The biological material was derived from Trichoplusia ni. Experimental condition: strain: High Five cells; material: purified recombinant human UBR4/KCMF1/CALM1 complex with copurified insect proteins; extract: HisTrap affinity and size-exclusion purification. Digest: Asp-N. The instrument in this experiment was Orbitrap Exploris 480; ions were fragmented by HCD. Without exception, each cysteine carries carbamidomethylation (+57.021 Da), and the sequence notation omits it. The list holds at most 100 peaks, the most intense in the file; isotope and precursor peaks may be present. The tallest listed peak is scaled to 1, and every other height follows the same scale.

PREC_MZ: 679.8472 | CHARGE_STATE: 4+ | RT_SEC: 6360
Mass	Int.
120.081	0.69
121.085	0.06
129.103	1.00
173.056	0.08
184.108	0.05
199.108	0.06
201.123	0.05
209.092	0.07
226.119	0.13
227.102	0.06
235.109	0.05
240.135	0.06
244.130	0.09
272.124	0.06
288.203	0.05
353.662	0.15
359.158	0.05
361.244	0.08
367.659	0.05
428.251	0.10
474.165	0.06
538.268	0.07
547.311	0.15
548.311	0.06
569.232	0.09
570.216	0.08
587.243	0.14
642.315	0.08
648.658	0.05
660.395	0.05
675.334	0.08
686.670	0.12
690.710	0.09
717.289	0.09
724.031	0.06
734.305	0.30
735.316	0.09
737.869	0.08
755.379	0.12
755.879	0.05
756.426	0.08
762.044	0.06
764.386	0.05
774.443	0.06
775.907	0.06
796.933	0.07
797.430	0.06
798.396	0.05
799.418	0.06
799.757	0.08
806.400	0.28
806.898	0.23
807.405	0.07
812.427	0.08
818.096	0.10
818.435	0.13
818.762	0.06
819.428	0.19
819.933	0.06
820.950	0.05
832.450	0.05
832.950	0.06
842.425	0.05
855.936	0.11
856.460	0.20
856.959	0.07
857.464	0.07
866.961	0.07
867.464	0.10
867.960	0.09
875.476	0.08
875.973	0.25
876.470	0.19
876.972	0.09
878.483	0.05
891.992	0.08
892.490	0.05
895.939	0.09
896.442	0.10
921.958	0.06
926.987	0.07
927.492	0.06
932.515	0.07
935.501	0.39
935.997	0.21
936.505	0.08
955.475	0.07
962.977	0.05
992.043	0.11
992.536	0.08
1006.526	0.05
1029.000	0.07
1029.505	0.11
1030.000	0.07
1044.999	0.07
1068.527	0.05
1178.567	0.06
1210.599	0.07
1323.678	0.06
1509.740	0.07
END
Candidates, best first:
- DKDGNGFISAAELRHVMTNLGEKLT: very high
Mods: none
Calculated mass: 2715.3650 Da
Mass error: -2.0 ppm
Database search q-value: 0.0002
From protein: Calmodulin isoform X1 (LOC113505800, A0A7E5WVW2)
Measured neutral mass: 2715.360 Da
Stretches of unproven order: D1-K2, G4-G6, L13-R14, G21-E22, K23-T25
Peak identities: 120.081: F immonium; 121.085: F immonium iso1; 173.056: int(DG); 201.123: int(IS); 226.119: b2-H2O+; 227.102: b2-NH3+; 244.130: b2+; 272.124: int(AAE); 359.158: b3+; 361.244: y3+; 367.659: b7++; 428.251: int(LGEK); 547.311: y5+; 548.311: y5+ iso1; 569.232: b6-H2O+; 570.216: b6-NH3+; 587.243: b6+; 660.395: y6+; 717.289: b7-NH3+; 724.031: b20+++; 734.305: b7+; 737.869: b14++; 756.426: y13++; 774.443: y7+; 806.400: b15++; 806.898: b15++ iso1; 807.405: b15++ iso2; 812.427: y14-NH3++; 820.950: y14++; 855.936: b16++; 856.460: y15++; 856.959: y15++ iso1; 857.464: y15++ iso2; 875.476: y8+; 891.992: y16++; 892.490: y16++ iso1; 926.987: y17-NH3++; 927.492: y17-NH3++ iso1; 935.501: y17++; 935.997: y17++ iso1; 936.505: y17++ iso2; 962.977: b18-H2O++; 992.043: y18++; 992.536: y18++ iso1; 1006.526: y9+; 1029.000: b19++; 1029.505: b19++ iso1; 1030.000: b19++ iso2; 1178.567: b22++